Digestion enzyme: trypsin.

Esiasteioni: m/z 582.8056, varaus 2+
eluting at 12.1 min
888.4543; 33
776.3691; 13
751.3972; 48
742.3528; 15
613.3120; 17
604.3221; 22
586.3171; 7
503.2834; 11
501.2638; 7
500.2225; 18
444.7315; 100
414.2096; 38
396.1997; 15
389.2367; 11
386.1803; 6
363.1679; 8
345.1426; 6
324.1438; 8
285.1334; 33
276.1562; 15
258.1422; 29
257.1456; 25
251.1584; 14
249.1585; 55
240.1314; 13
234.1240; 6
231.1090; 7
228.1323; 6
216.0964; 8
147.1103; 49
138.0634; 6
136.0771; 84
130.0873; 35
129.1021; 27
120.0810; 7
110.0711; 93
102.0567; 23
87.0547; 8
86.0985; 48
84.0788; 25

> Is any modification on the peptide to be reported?
Negative.

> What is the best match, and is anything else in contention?
YIHFTNLEK
Certainty: 0.99

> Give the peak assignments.
| m/z | ion |
|---|---|
| 84.0788 | Imm-K-NH3 |
| 86.0985 | Imm-L/I |
| 87.0547 | Imm-N |
| 102.0567 | Imm-E |
| 110.0711 | Imm-H |
| 120.0810 | Imm-F |
| 129.1021 | y1-H2O |
| 130.0873 | y1-NH3 |
| 136.0771 | Imm-Y |
| 147.1103 | y1 |
| 216.0964 | int TN |
| 228.1323 | int NL |
| 249.1585 | a2 |
| 258.1422 | y2-H2O |
| 276.1562 | y2 |
| 285.1334 | int HF |
| 363.1679 | int FTN |
| 386.1803 | int HFT |
| 389.2367 | y3 |
| 396.1997 | b3-H2O |
| 414.2096 | b3 |
| 444.7315 | y7^2 |
| 500.2225 | int HFTN |
| 501.2638 | y8^2 |
| 503.2834 | y4 |
| 586.3171 | y5-H2O |
| 604.3221 | y5 |
| 751.3972 | y6 |
| 776.3691 | b6 |
| 888.4543 | y7 |